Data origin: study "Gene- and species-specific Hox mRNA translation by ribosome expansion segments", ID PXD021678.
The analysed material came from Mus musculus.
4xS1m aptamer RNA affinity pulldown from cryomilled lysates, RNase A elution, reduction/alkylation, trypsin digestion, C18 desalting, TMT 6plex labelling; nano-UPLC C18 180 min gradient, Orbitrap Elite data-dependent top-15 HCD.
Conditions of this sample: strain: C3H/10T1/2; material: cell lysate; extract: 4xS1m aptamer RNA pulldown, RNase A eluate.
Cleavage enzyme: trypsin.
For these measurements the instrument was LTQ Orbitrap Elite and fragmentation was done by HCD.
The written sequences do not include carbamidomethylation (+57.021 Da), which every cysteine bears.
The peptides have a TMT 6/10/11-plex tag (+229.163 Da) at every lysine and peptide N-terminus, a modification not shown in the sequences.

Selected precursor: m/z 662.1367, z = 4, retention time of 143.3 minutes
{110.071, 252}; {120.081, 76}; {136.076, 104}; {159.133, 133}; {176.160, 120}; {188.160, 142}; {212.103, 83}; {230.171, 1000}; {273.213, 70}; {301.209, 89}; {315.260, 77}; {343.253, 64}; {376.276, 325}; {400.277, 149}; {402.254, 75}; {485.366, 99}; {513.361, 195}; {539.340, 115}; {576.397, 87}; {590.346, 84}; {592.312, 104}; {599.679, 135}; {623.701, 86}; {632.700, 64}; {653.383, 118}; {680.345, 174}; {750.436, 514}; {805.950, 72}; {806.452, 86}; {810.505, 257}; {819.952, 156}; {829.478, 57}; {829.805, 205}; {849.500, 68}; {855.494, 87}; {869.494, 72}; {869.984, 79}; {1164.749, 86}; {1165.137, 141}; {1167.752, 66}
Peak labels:
| m/z | ion |
|---|---|
| 376.28 | y1 +K |
| 539.34 | y2 +Y |
| 653.38 | y3 +N |
| 750.44 | y4 +P |
| 849.50 | y5 +V |
| 301.21 | b1 +A |
| 402.25 | b2 +T |
| 680.35 | b4 +YD |
| 599.68 | b9³⁺ |
| 632.70 | b10³⁺ +V |
| 273.21 | a1 |
| 136.08 | immonium Y |
| 230.17 | intact tag |
Ranking:
* ATYDKLCKEVPNYK (confidence 0.99)
Calculated mass: 2644.5070 Da; Error: +4.0 ppm; Source protein: Small ribosomal subunit protein eS25 (Rps25, P62852); Protein positions: 53-66; Measured neutral mass: 2644.518 Da